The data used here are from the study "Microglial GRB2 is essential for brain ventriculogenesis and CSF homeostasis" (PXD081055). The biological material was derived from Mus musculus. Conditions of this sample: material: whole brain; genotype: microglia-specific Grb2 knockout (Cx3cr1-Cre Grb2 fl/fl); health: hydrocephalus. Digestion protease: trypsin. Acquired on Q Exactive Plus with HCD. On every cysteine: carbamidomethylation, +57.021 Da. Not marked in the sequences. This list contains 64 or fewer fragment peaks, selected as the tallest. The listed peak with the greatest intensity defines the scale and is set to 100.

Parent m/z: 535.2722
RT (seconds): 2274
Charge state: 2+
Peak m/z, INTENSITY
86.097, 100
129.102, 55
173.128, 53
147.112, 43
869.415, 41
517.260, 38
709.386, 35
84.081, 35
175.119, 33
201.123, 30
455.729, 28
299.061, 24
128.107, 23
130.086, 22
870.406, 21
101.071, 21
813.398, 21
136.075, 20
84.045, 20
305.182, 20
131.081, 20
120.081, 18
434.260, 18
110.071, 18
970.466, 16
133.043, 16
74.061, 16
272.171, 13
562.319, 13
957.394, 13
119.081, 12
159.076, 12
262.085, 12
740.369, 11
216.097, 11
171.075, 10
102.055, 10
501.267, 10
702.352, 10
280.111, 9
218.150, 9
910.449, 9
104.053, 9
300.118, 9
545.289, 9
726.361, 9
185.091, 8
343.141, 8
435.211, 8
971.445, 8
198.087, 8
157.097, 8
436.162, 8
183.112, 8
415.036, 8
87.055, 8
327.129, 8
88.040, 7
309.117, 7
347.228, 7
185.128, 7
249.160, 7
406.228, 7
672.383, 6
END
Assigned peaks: 147.112 = y1 +K; 347.228 = y3 +TV; 434.260 = y4 +S; 562.319 = y5 +Q; 709.386 = y6 +F; 869.415 = y7 +C; 435.211 = y7^2+; 970.466 = y8 +T; 201.123 = b2 +VT; 129.102 = y1-18; 130.086 = y1-17; 545.289 = y5-17; 183.112 = b2-18; 343.141 = b3-18; 173.128 = a2; 436.162 = int. CFQ; 74.061 = imm T; 84.045 = imm Q-17; 84.081 = imm K-17; 101.071 = imm Q; 120.081 = imm F; 133.043 = imm C(cam)
Candidate: VTCFQSTVK
Reliability: 0.99
PTMs: only the fixed ones
Chemical formula: C46H76N12O15S
Explained intensity: 44%
Bonds covered: 7 of 8
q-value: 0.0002
From protein: WD repeat-containing protein 41 (Wdr41, Q3UDP0)
Taxon: Mus musculus
Order not shown by the fragments: T7-V8